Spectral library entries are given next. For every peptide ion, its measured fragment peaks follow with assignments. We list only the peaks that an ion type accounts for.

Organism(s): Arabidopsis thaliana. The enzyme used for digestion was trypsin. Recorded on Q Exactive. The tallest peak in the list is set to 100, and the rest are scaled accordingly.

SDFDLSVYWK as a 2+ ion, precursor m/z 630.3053
333.196	84	y2+
496.253	52	y3+
682.358	55	y5+
795.438	78	y6+
910.466	100	y7+
1057.528	94	y8+
Est. probability: 99%

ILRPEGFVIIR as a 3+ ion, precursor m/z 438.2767
465.773	4	y8++
500.347	27	y4+
535.315	7	y9-NH3++
543.828	35	y9++
591.366	5	b5-H2O+
600.373	100	y10++
609.376	7	b5+
638.402	5	a6+
647.412	5	y5+
666.401	34	b6+
704.451	8	y6+
785.469	27	a7+
795.450	7	b7-H2O+
813.465	33	b7+
833.491	4	y7+
884.540	10	a8+
912.536	12	b8+
930.557	21	y8+
997.623	3	a9+
1025.607	4	b9+
Est. probability: 90%
Next best: ILRPEGIVIFR, 10%

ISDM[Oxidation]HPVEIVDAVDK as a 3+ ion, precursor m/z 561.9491
432.251	13	y4+
463.210	4	b8++
487.164	11	int. SDM[Oxidation]H
542.796	5	y10++
547.272	14	y5+
602.332	7	y11-H2O++
611.331	14	y11++
646.346	12	y6+
653.356	7	int. PVEIVD
684.846	9	y12++
742.363	15	y13++
753.884	39	y14-CH4SO++
759.433	10	y7+
776.869	5	y14-H2O++
785.879	76	y14++
888.473	13	y8+
925.411	18	b8+
987.534	8	y9+
1084.593	100	y10+
Est. probability: 99%

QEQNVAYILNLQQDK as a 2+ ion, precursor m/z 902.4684
369.140	8	b3-NH3+
386.166	6	b3+
390.200	6	y3+
471.222	2	int. EQNV
483.183	14	b4-NH3+
501.230	10	y4-NH3+
518.261	10	y4+
582.259	29	b5-NH3+
599.282	6	b5+
631.344	12	y5+
653.292	9	b6-NH3+
728.363	3	y6-NH3+
745.390	23	y6+
858.470	39	y7+
893.468	24	precursor-H2O++
971.557	31	y8+
1041.541	3	b9-H2O+
1117.595	5	y9-NH3+
1134.621	54	y9+
1155.577	5	b10-H2O+
1205.658	100	y10+
1304.728	22	y11+
1418.769	29	y12+
1529.795	10	y13-NH3+
1546.829	11	y13+
Est. probability: 99%

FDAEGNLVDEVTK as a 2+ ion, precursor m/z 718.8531
334.139	25	b3+
476.274	15	y4+
591.301	36	y5+
690.371	47	y6+
803.453	30	y7+
917.494	20	y8+
974.519	100	y9+
1103.563	44	y10+
1174.598	59	y11+
1289.626	33	y12+
Est. probability: 99%